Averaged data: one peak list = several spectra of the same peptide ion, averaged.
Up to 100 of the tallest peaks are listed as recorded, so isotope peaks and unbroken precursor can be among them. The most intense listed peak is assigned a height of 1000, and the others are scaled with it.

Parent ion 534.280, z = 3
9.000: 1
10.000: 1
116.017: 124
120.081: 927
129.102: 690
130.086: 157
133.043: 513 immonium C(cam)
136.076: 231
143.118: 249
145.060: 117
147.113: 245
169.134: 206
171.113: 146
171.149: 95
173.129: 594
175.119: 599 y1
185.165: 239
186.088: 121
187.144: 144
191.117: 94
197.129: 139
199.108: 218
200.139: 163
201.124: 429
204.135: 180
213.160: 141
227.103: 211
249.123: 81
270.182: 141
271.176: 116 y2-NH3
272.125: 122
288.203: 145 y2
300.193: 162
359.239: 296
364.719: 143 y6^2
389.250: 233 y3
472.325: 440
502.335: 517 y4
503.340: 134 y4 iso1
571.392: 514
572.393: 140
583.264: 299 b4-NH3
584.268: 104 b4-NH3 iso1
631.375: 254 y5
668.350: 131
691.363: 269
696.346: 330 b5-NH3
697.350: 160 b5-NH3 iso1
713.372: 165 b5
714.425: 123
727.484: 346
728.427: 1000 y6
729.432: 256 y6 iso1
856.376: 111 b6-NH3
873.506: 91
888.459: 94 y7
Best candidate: QWREIC(+57.02)PELTLR - 99%
PTMs: carbamidomethylation on C6 | Chemical formula: C70H113N21O20S | Theoretical neutral mass: 1599.8191 Da | Matched intensity: 37% | Bond coverage: 7 of 11 | Protein's organism: Escherichia coli

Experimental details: Origin (species): Escherichia coli. For these spectra the fragmentation method was HCD.